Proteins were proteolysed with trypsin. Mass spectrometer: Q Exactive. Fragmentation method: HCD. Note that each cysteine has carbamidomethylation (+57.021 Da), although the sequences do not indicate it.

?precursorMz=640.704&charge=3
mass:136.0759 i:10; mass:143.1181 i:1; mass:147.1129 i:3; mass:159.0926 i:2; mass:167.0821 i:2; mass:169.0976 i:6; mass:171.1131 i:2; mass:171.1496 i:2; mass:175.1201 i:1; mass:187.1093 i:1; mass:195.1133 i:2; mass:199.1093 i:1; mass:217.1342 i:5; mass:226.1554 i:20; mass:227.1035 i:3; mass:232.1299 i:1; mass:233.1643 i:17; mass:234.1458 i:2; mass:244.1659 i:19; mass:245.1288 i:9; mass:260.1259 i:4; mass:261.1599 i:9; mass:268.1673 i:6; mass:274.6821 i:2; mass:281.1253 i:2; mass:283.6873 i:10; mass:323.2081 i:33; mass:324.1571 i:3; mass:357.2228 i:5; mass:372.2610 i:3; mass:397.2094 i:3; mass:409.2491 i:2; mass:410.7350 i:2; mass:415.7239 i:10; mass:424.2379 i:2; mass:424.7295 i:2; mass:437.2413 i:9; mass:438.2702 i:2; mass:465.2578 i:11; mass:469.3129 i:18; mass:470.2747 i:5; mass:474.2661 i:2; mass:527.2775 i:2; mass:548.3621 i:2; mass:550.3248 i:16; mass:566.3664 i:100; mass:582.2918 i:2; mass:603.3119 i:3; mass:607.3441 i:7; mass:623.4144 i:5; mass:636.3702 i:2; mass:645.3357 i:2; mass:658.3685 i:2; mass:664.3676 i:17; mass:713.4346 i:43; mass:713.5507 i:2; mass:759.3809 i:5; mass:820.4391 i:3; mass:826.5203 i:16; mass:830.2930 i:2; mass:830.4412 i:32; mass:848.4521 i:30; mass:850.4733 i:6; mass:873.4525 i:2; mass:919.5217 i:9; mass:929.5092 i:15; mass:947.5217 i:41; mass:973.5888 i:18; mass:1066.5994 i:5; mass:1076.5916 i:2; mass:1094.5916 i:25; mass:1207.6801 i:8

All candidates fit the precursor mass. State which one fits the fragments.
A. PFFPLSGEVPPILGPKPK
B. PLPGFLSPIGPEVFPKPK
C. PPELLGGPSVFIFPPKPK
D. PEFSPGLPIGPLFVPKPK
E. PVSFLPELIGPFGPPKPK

C: PPELLGGPSVFIFPPKPK. Count of matched b and y ions: 5 for A, 4 for B, 20 for C, 5 for D and 6 for E.

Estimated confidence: confident
Peaks accounted for: int(LG-28) 143.1181, y1 147.1129, int(SV-18) 169.0976, int(LG) 171.1131, int(SV) 187.1093, b2 195.1133, int(PE-28) 199.1093, int(FP-28) 217.1342, y2-18 226.1554, int(PE) 227.1035, int(FI-28) 233.1643, y2 244.1659, int(FP) 245.1288, int(FI) 261.1599, y5^2 283.6873, int(PPK) 323.2081, b3 324.1571, y6^2 357.2228, y3 372.2610, b4 437.2413, y4 469.3129, int(FPPK) 470.2747, b5 550.3248, y5 566.3664, b6 607.3441, a7 636.3702, b7 664.3676, y6 713.4346, y7 826.5203, b9-18 830.4412, b9 848.4521, a10 919.5217, b10-18 929.5092, b10 947.5217, y8 973.5888, a11 1066.5994, b11 1094.5916, b12 1207.6801